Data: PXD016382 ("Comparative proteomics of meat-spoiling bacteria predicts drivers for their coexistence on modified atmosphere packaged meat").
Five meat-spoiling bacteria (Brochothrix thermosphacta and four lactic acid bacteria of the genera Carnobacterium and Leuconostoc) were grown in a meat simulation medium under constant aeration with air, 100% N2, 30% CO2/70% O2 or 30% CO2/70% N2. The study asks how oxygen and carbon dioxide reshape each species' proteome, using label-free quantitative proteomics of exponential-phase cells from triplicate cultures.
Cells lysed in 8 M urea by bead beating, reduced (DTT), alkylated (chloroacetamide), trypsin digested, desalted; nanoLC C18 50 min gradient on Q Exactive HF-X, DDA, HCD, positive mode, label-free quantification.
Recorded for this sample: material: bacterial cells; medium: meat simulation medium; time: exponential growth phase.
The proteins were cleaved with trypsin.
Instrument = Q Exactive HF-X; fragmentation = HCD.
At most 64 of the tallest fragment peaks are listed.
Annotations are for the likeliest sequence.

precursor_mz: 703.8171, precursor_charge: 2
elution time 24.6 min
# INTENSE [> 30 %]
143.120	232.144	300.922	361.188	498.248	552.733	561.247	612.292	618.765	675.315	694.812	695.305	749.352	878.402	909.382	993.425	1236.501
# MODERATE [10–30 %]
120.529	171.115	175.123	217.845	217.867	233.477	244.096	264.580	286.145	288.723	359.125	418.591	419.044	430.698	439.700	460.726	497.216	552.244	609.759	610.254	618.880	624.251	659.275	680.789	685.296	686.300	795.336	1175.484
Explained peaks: 175.123 y1 | 232.144 y2 | 361.188 y3 | 498.248 y4 | 612.292 y5 | 749.352 y6 | 878.402 y7 | 439.700 y7(2+) | 993.425 y8 | 497.216 y8(2+) | 561.247 y9(2+) | 618.765 y10(2+) | 171.115 b2 | 286.145 b3 | 795.336 b7 | 909.382 b8 | 1175.484 b10 | 430.698 y7-H2O(2+) | 552.244 y9-H2O(2+) | 552.733 y9-NH3(2+) | 609.759 y10-H2O(2+) | 143.120 a2 | 694.812 precursor-H2O(2+) | 695.305 precursor-NH3(2+) | 244.096 internal DQ | 359.125 internal DQD
Top hit: GIDQDEHNHEGR
Match probability: 0.99
Modifications: none
Chemical formula: C55H83N21O23
Precursor mass error: +16.0 ppm
Explained intensity: 73%
Backbone bonds with an ion: 10 of 11